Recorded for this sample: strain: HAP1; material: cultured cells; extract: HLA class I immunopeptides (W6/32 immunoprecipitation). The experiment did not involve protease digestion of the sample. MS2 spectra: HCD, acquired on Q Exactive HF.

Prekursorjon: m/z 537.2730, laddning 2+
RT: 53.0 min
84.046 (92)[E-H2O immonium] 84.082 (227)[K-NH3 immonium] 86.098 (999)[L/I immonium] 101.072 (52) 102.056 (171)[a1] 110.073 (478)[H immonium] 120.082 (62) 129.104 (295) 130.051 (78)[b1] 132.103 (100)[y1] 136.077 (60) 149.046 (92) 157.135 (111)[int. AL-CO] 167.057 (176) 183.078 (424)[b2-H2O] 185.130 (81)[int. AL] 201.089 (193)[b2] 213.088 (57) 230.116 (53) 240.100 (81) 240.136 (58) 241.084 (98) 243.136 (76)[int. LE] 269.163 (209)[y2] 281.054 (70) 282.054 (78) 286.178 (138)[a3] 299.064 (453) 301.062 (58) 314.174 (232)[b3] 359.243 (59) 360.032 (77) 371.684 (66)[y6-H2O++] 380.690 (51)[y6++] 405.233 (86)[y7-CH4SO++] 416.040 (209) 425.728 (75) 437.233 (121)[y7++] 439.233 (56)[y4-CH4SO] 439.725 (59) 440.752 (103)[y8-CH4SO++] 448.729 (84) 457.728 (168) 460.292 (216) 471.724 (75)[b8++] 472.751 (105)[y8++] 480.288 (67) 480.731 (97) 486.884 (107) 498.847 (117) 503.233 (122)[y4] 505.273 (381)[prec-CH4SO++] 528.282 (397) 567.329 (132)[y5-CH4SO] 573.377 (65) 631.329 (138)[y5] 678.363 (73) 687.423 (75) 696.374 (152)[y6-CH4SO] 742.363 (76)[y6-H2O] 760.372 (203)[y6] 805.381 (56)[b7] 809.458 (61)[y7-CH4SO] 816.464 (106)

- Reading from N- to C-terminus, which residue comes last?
  L/I, that is, leucine or isoleucine.

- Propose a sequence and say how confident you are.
  (ac)-SALEKSM(ox)HL (0.99)

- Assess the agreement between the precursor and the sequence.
  The theoretical m/z is 537.2684, which gives an error of +8.5 ppm.

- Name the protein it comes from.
  Protein phosphatase methylesterase 1 (PPME1, Q9Y570), residues 2 to 10.

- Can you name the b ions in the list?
  b1, b2, b3, b7 and b8.